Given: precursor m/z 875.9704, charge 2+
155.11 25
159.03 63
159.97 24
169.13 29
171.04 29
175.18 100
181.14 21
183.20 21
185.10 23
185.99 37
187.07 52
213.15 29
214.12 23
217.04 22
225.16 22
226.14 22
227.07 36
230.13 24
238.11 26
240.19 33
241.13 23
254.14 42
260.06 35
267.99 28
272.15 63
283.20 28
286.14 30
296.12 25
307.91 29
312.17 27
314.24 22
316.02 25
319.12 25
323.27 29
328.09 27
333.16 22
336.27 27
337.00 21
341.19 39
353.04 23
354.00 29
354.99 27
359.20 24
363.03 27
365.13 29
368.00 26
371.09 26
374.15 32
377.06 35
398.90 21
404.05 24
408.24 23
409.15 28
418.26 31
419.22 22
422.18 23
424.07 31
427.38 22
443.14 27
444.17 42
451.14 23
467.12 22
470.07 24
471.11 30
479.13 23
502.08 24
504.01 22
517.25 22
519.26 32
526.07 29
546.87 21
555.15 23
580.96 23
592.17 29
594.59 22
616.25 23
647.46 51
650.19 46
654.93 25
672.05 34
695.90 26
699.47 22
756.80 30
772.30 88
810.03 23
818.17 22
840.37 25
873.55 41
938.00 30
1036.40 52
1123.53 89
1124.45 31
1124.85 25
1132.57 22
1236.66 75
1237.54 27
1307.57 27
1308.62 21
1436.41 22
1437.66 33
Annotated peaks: y1 = 175.18; y3 = 333.16; y5 = 519.26; y8 = 772.30; y9 = 873.55; y10 = 1036.40; y11 = 1123.53; y12 = 1236.66; y13 = 1307.57; b2 = 187.07; b4 = 444.17; b2-H2O = 169.13; a2 = 159.03; y11 M+1 = 1124.45; y12 M+1 = 1237.54; y13 M+1 = 1308.62
ID: SVKEALSYTPGVSVGTR (prob. 99%)
Mods: none | Bonds covered: 10 of 16 | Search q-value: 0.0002 | Protein match: Ferrichrome outer membrane transporter/phage receptor (fhuA, P06971) | Residues whose order the peaks leave open: S1-V2, K3-E4, P10-V12, S13-V14, G15-T16

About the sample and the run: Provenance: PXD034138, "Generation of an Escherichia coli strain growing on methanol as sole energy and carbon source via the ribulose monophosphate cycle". The sample was prepared from Escherichia coli. Digest: trypsin. The mass spectrometer used for acquisition was Orbitrap Fusion Lumos. Fragment tolerance: 0.5 m/z.